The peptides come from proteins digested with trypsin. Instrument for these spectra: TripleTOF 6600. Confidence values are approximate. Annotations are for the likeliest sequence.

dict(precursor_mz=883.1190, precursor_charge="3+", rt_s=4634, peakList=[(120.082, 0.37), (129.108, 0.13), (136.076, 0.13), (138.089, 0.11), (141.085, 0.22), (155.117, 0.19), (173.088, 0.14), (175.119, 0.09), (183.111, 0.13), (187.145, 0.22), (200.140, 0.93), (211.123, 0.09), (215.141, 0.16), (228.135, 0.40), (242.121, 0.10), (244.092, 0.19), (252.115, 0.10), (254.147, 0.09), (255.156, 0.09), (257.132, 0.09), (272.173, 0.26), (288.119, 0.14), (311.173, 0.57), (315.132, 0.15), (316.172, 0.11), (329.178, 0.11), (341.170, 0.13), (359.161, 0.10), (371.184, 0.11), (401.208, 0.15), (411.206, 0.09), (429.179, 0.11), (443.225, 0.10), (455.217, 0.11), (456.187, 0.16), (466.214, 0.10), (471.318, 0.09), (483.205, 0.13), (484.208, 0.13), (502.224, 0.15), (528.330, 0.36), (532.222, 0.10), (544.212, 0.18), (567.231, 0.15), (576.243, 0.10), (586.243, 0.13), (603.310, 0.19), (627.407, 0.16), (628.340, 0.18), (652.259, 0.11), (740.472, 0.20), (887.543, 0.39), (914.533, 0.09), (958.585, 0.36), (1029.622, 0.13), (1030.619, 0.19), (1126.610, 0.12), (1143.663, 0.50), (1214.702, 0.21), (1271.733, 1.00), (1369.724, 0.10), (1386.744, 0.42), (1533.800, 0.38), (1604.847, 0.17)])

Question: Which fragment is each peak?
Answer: 120.082 is imm F, 175.119 is y1, 187.145 is internal-IT-CO, 200.140 is a2, 215.141 is internal-IT, 228.135 is b2, 244.092 is internal-NE, 272.173 is y2, 288.119 is internal-TAD, 311.173 is b3-H2O, 315.132 is internal-ANE, 329.178 is b3, 528.330 is y5, 740.472 is y7, 887.543 is y8, 958.585 is y9, 1029.622 is y10, 1143.663 is y11, 1214.702 is y12, 1271.733 is y13, 1369.724 is y14-NH3, 1386.744 is y14, 1533.800 is y15, 1604.847 is y16

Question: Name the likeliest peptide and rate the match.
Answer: NITITADANEAFDGANAAFLVGAKPR
ID confidence: 0.99

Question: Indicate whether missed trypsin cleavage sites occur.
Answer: Zero missed sites.